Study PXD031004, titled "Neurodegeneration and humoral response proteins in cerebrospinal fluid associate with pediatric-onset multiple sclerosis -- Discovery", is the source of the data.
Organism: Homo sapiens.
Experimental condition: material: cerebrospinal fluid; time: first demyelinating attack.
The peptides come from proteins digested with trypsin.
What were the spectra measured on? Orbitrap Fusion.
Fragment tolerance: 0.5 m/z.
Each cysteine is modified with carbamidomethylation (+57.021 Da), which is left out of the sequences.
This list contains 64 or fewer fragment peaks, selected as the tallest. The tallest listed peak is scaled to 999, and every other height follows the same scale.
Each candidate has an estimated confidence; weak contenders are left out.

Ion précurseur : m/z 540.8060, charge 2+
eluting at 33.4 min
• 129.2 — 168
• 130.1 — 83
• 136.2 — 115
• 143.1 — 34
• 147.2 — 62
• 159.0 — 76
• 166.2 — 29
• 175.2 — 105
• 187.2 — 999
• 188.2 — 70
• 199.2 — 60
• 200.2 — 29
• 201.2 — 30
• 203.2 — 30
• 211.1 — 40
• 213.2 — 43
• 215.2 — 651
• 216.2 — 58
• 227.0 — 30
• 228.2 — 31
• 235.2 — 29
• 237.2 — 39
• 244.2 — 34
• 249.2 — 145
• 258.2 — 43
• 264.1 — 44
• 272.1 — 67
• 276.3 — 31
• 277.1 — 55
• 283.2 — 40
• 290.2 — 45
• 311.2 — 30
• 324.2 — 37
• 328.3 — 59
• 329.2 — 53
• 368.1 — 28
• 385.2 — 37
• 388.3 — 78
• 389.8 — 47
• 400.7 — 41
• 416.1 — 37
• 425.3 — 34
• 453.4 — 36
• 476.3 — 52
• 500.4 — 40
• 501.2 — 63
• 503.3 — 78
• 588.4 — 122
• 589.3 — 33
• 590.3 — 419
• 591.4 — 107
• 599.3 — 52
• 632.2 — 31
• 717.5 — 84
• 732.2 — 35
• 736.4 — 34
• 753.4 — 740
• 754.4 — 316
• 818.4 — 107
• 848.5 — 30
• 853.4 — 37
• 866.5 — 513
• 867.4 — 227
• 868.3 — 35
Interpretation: VVEYTVSRK - 95%
Calculated monoisotopic mass: 1079.5975 Da
Explained intensity: 30%
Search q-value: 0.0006
From protein: Hedgehog-interacting protein (HHIP, Q96QV1)
Residues: 321-329
Measured neutral mass: 1079.597 Da
Labelled peaks:
- 129.2: y(1)-H2O
- 136.2: Y immonium
- 147.2: y(1)
- 199.2: b(2)
- 328.3: b(3)
- 590.3: y(5)
- 591.4: y(5) M+1
- 736.4: y(6)-NH3
- 753.4: y(6)
- 754.4: y(6) M+1